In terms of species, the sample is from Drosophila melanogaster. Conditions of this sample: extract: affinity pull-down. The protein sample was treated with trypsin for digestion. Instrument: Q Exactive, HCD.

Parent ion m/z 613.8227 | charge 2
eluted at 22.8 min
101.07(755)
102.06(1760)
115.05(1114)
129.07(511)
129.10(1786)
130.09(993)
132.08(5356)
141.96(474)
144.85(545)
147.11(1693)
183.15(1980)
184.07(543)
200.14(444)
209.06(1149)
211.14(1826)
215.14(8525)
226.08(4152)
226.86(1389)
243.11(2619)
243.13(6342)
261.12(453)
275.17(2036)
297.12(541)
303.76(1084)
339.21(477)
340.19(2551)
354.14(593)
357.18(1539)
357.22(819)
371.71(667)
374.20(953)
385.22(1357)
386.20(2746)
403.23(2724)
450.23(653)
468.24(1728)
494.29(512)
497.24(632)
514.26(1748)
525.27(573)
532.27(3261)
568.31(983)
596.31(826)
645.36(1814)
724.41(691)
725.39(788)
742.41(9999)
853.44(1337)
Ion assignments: y1 at 147.11, y3 at 275.17, y4 at 403.23, y5 at 532.27, y6 at 645.36, y7 at 742.41, y7^2 at 371.71, b2 at 243.13, b3 at 357.18, y1-18 at 129.10, y1-17 at 130.09, y2-18 at 200.14, y4-18 at 385.22, y4-17 at 386.20, y5-18 at 514.26, y7-18 at 724.41, y7-17 at 725.39, y8-17 at 853.44, a2 at 215.14, int. GA at 129.07, int. PL-28 at 183.15, int. PL at 211.14, int. NQ at 243.11, int. QPL at 339.21, int. PLE at 340.19, int. QPLE at 468.24, int. PLEQG at 525.27, int. PLEQGA at 596.31, imm(Q) at 101.07, imm(E) at 102.06
Top candidate: LENQPLEQGAK, confident
Intensity explained: 75%
Bond coverage: 8 of 10
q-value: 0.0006